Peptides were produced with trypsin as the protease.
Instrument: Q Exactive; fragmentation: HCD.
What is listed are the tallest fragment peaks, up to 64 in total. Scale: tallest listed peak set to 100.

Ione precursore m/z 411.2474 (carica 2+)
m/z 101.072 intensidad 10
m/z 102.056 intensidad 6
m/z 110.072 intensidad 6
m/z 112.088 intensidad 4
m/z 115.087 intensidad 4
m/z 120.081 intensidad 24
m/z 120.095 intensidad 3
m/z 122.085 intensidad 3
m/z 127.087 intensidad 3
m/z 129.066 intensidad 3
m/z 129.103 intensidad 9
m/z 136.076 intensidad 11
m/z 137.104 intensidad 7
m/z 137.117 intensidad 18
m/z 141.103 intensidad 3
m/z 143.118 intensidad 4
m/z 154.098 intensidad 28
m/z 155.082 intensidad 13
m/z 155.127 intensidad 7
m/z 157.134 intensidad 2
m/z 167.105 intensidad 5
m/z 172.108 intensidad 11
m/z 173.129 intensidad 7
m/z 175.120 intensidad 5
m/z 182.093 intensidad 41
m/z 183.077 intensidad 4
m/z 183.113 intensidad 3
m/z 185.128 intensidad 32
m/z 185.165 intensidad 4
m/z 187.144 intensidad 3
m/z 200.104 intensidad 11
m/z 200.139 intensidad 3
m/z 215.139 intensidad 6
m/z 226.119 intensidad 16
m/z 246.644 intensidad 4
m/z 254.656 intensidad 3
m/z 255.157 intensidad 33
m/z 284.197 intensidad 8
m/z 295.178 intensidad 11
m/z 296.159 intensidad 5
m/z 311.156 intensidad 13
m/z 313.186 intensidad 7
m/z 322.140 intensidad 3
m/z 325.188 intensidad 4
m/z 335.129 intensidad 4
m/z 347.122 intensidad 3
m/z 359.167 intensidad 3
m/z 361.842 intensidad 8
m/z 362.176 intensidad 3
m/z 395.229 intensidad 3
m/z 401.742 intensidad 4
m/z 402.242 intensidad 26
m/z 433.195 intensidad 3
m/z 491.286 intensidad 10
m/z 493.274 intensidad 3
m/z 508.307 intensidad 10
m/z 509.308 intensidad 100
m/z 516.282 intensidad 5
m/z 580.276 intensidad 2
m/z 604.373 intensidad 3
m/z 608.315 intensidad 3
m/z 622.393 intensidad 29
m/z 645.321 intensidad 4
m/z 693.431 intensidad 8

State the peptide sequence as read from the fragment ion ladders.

Precursor record: m/z 411.2474 | charge 2+ | neutral mass 820.480 Da.

Here is the y series, read from the C-terminus and starting from water plus a proton (19.018):
y1 185.128: +166.110 = R(+10.01)
y2 284.197: +99.069 = V
y4 509.308: +225.111 = a gap (could be P + Q, in either order)
y5 622.393: +113.085 = L/I
y6 693.431: +71.038 = A
Intact peptide (MH+) less the final y ion: 128.06 = Q

b series, read from the N-terminus, beginning at a proton (1.007):
b2 200.104: +199.097 = a gap (could be A + Q, in either order)
b3 313.186: +113.082 = L/I

These singly charged ions give only part of the sequence: QAL(225.111 Da)VR[Label:13C(6)15N(4)]. L = Leu or Ile.

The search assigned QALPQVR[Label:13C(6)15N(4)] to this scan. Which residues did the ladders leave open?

225.111 Da is PQ, whose residues add up to 225.111.
Peptide mass: 820.479 Da (calculated).

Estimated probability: 98%
Peak assignments:
509.308 → y4
182.093 → b2-H2O
255.157 → y4++
185.128 → y1
622.393 → y5
402.242 → parent-H2O++
226.119 → int. PQ
200.104 → b2
172.108 → a2
295.178 → b3-H2O
101.072 → a1
693.431 → y6
284.197 → y2
313.186 → b3
296.159 → b3-NH3
183.077 → b2-NH3
246.644 → y4-NH3++
325.188 → int. PQV
395.229 → y3-NH3